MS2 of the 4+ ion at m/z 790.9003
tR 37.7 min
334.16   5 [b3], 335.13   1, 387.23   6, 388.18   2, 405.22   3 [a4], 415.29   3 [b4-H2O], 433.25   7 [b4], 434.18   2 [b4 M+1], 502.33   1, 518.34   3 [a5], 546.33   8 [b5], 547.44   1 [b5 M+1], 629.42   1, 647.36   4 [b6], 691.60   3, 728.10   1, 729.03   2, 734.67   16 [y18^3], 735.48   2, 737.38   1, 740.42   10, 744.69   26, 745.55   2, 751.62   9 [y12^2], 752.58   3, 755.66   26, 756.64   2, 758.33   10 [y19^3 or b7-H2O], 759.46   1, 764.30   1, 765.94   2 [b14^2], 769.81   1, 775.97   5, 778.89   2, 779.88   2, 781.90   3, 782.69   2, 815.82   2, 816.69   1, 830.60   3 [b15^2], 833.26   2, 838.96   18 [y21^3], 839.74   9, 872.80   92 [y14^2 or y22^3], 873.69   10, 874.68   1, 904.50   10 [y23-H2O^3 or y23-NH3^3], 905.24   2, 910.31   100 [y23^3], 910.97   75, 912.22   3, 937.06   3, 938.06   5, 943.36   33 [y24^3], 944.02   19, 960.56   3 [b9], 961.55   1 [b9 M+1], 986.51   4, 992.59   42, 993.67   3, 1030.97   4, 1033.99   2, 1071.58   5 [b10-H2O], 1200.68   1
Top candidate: ADFVLTEIAEAEKLEPTEEELEEEIKR (prob. 99%)
Modified residues: none
Chemical formula: C138H222N32O52
Monoisotopic mass: 3159.5711 Da
Precursor error: +0.3 ppm
Explained intensity: 53%
Bond coverage: 7 of 26
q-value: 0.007
Source protein: Trigger factor (tig, A0ABT5UNS9)

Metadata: The sample analysed here came from Eubacterium limosum. Experimental condition: strain: ATCC 8486; material: cells; medium: defined medium with 50 mM proline betaine; treatment: growth substrate proline betaine. Protein cleavage by trypsin. Measurements were performed with Orbitrap Fusion as the instrument. The fragment scans are low resolution (about ±0.5 m/z).